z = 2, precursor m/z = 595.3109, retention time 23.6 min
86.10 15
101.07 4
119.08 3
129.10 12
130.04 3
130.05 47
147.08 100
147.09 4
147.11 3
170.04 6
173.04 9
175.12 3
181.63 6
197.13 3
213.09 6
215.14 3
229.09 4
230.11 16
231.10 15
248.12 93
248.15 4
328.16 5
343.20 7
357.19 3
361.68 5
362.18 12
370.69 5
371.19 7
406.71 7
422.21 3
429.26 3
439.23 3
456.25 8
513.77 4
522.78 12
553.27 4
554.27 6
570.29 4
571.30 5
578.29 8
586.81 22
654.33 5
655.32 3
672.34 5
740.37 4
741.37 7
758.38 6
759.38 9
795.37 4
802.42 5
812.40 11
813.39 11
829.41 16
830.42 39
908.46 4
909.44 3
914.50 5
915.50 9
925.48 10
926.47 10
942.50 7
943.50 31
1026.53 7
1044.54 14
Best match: KNNVNTSALTQ
Assignment confidence: confident, 99%
Other possibilities: n/a
Calculated mass: 1188.6099 Da | Precursor error: -2.2 ppm | Share of listed intensity explained: 53% | Bond coverage: 6 of 10 | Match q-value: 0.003 | Neutral mass: 1188.607 Da | Peptide ends: one end was not made by the enzyme | Residues the ladder does not order: K1-N3, N5-S7
Annotated peaks: 86.10 = immonium L/I; 101.07 = immonium Q; 130.05 = y1-NH3; 147.08 = y1; 197.13 = LT-H2O internal; 215.14 = LT internal; 229.09 = NN internal; 230.11 = y2-H2O; 231.10 = y2-NH3; 248.12 = y2; 328.16 = NNV internal; 343.20 = y3-H2O; 357.19 = b3; 370.69 = b7-H2O^2; 439.23 = b4-NH3; 456.25 = b4; 553.27 = b5-NH3; 740.37 = b7-H2O; 758.38 = b7; 829.41 = b8; 914.50 = a9; 942.50 = b9; 1026.53 = b10-NH3

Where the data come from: Species sampled: Arabidopsis thaliana. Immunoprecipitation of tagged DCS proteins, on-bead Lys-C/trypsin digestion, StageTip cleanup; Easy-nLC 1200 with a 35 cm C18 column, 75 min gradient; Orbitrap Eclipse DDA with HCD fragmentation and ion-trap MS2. Recorded for this sample: genotype: DCS3 overexpression (HA tag); treatment: immunoprecipitation bait DCS3 (HA tag). The protein sample was treated with trypsin for digestion. Fragmentation used: HCD.